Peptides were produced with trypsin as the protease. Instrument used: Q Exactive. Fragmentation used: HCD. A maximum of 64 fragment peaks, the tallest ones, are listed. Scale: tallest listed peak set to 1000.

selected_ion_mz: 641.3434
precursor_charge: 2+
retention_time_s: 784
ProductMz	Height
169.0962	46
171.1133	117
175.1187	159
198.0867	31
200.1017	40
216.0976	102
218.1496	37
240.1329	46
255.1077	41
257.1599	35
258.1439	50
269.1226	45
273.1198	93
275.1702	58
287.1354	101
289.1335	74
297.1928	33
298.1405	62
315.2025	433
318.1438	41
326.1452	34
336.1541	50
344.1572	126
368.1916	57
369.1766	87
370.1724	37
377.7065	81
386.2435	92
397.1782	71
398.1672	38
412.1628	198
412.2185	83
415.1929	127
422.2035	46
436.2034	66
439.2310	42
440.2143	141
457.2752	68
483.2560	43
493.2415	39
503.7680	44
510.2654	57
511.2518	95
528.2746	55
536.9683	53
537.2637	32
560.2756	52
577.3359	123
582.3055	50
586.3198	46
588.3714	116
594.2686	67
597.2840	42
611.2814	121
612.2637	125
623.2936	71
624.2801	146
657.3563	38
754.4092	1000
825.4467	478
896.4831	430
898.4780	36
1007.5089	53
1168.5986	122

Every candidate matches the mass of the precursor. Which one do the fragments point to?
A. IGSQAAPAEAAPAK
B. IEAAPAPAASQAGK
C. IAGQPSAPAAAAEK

IGSQAAPAEAAPAK, labeled A. Ion matches (b and y): 14 for A, 3 for B and 2 for C.

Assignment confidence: 99%
Matched peaks: 218.1496 [y(2)], 315.2025 [y(3)], 386.2435 [y(4)], 457.2752 [y(5)], 586.3198 [y(6)], 657.3563 [y(7)], 754.4092 [y(8)], 377.7065 [y(8)^2+], 825.4467 [y(9)], 896.4831 [y(10)], 1168.5986 [y(13)], 171.1133 [b(2)], 258.1439 [b(3)], 528.2746 [b(6)], 297.1928 [y(3)-18], 1007.5089 [y(11)-17], 503.7680 [y(11)-18^2+], 240.1329 [b(3)-18], 368.1916 [b(4)-18], 369.1766 [b(4)-17], 439.2310 [b(5)-18], 440.2143 [b(5)-17], 510.2654 [b(6)-18], 511.2518 [b(6)-17], 169.0962 [AP internal], 198.0867 [SQ-18 internal], 200.1017 [QA internal], 216.0976 [SQ internal], 255.1077 [GSQ-18 internal], 269.1226 [SQA-18 internal], 273.1198 [GSQ internal], 287.1354 [SQA internal], 298.1405 [PAE internal], 344.1572 [GSQA internal], 537.2637 [PAEAAP internal]